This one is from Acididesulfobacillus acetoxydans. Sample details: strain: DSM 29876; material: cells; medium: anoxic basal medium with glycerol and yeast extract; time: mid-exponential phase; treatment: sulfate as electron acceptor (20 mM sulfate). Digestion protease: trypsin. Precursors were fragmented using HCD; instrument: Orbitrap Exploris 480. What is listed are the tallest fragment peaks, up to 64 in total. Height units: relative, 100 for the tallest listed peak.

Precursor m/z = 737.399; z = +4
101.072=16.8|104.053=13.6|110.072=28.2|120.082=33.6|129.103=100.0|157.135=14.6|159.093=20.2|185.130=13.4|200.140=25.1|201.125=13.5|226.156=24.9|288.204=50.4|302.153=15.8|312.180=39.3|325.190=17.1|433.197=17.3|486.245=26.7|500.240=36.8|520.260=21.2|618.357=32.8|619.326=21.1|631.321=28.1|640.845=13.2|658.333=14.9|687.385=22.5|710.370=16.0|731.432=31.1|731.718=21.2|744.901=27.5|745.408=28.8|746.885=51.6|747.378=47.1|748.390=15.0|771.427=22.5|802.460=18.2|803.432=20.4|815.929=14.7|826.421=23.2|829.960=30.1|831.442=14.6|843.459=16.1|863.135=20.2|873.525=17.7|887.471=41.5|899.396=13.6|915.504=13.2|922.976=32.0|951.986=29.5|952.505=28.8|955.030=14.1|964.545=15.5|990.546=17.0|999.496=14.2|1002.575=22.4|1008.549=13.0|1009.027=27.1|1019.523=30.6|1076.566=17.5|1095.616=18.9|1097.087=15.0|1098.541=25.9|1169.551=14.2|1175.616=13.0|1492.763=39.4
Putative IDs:
* LAPFGAFVQLEDGIDALIHISQLADHR: fairly confident
Mods: none | Chemical formula: C134H208N36O39 | Monoisotopic mass: 2945.5399 Da | Cleavages seen: 12 of 26 | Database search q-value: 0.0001 | Source protein: 4-hydroxy-3-methylbut-2-enyl diphosphate reductase (ispH, A0A8S0WGN4) | Position in protein: 593-619 | Measured neutral mass: 2945.567 Da | Order taken from the database: L1-A2, P3-F7, G13-I14, A16-I18, H19-I20, S21-D25, H26-R27
Interpreted peaks: 312.180: y2; 826.421: y7; 1076.566: y9; 687.385: y12 2+; 744.901: y13 2+; 829.960: y15 2+; 887.471: y16 2+; 951.986: y17 2+; 1008.549: y18 2+; 748.390: y20 3+; 185.130: b2; 803.432: b8; 157.135: a2; 302.153: internal-PFG; 520.260: internal-PFGAF; 619.326: internal-PFGAFV; 101.072: Imm-Q; 110.072: Imm-H; 120.082: Imm-F; 745.408: y13 2+ isotope
Probable co-eluting peptide: AKFEEAWHVPLNPKPGFMIPDMFEAAISKDLR (5+, m/z 737.79): 200.140: b2; 288.204: y2; 618.357: y5; 873.525: y8; 1098.541: b9; 1492.763: y13